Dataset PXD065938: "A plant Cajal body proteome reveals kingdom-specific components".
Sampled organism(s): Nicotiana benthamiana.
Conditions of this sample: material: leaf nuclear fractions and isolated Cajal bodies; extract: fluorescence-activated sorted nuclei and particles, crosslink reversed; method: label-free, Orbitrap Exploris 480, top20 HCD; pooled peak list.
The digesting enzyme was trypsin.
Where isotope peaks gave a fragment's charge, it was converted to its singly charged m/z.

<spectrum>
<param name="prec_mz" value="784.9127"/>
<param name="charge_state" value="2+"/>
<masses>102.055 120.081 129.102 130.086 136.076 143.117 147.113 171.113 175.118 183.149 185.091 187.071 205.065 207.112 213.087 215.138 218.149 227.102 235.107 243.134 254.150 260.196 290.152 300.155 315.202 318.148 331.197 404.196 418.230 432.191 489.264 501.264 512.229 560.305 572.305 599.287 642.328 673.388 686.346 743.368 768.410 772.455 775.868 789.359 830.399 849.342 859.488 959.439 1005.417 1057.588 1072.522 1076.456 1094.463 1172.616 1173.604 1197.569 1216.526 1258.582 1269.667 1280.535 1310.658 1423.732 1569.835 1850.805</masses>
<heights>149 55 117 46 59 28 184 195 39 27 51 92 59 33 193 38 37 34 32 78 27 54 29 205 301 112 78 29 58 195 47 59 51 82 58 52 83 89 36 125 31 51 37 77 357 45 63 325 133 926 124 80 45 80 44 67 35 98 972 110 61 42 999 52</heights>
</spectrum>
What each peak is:
  102.055 immonium E
  129.102 y1-18
  130.086 y1-17
  143.117 a2
  147.113 y1
  171.113 b2
  300.155 b3
  331.197 y3
  418.230 y4
  489.264 y5
  560.305 y6
  673.388 y7
  772.455 y8
  859.488 y9
  1057.588 y11
  1172.616 y12
  1269.667 y13
Call: LGEPDPTSVLAASPSK (prob. 99%)
Calculated monoisotopic mass: 1567.8094 Da | Error: +1.0 ppm | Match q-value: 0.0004 | Protein match: Nuclear pore complex protein Nup88a (NbNup88a, W6JLX8) | Protein positions: 90-105 | Stretches of unproven order: L1-G2, P6-T7, P14-S15